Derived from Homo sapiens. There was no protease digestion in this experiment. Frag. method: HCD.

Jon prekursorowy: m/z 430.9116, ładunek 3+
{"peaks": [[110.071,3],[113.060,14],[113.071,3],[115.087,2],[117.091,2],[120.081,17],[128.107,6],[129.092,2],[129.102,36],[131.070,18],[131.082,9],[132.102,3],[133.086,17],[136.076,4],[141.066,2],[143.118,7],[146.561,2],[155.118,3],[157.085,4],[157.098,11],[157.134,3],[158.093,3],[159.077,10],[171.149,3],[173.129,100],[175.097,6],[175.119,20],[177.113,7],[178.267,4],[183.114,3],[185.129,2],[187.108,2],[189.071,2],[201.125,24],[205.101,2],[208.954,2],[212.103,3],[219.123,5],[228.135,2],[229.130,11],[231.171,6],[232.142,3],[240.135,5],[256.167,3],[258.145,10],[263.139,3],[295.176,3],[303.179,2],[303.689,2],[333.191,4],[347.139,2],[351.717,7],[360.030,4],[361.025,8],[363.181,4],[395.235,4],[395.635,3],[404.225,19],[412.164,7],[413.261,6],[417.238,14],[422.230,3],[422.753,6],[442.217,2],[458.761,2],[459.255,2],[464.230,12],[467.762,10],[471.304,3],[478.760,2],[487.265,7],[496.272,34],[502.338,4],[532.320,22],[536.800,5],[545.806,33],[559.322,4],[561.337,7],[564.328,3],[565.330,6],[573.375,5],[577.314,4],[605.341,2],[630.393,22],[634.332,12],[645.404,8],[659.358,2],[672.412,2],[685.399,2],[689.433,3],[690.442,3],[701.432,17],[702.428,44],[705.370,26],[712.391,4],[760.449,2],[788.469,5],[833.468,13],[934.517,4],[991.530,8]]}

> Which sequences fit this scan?
TVVGTMGLKATGR [0.99]

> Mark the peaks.
int(VG-CO) = 129.10 | int(GT-CO) = 131.08 | int(GT-H2O) = 141.07 | int(VG) = 157.10 | y1-NH3 = 158.09 | int(GT) = 159.08 | a2 = 173.13 | y1 = 175.12 | b2-H2O = 183.11 | int(MG) = 189.07 | b2 = 201.13 | y2 = 232.14 | int(VGT-H2O) = 240.14 | int(VVG) = 256.17 | int(VGT) = 258.15 | y3 = 333.19 | int(GTMG) = 347.14 | y7++ = 351.72 | y4 = 404.23 | y8++ = 417.24 | y9-H2O++ = 458.76 | y9++ = 467.76 | y10-H2O++ = 487.27 | y10++ = 496.27 | y5 = 532.32 | y11-H2O++ = 536.80 | y11++ = 545.81 | y6 = 645.40 | y7-NH3 = 685.40 | y7 = 702.43 | y8 = 833.47 | y9 = 934.52 | y10 = 991.53

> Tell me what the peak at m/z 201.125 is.
For m/z 201.125, the assignment is b2: the first 2 residues (TV), charge 1+.

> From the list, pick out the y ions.
y1, y2, y3, y4, y5, y6, y7, y8, y9, y10 and y11.